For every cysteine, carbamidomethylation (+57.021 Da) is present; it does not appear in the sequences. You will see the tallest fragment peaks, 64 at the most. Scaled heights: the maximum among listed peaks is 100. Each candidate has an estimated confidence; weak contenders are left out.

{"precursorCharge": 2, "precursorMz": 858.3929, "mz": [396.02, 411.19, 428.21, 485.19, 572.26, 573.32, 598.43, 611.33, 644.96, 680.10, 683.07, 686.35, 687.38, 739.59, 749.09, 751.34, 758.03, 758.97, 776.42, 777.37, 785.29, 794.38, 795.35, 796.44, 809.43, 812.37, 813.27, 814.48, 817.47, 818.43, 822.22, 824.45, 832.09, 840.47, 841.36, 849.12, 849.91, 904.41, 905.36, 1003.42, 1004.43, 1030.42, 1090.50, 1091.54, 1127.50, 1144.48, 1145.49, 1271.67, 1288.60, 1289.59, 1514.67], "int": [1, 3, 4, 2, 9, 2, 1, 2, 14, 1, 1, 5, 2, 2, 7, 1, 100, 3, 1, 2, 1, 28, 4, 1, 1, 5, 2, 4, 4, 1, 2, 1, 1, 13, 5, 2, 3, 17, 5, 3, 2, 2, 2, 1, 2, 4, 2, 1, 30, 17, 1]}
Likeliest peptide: SNPEPTSVSMNPDNVK, probability 0.90
Formula: C70H114N20O28S; Precursor mass error: -7.0 ppm; Explained intensity: 80%; Cleavages seen: 8 of 15; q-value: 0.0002; Protein's organism: Magallana gigas; Measured neutral mass: 1714.771 Da
What each peak is: 572.26 = y5+ | 686.35 = y6+ | 817.47 = y7+ | 904.41 = y8+ | 1003.42 = y9+ | 1090.50 = y10+ | 1288.60 = y12+ | 644.96 = y12++ | 758.03 = y14++ | 428.21 = b4+ | 812.37 = b8+ | 1030.42 = b10+ | 1144.48 = b11+ | 411.19 = b4-NH3+ | 794.38 = b8-H2O+ | 573.32 = y5+ isotope | 687.38 = y6+ isotope | 813.27 = b8+ isotope | 818.43 = y7+ isotope | 905.36 = y8+ isotope | 1004.43 = y9+ isotope | 1091.54 = y10+ isotope | 1145.49 = b11+ isotope | 1289.59 = y12+ isotope

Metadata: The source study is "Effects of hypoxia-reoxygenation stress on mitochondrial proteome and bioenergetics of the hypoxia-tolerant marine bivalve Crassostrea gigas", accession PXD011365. organism=Magallana gigas. Sample details: material: gill mitochondria; extract: phosphoprotein-enriched mitochondrial proteins. The protease here was trypsin. Fragment tolerance: 0.5 m/z.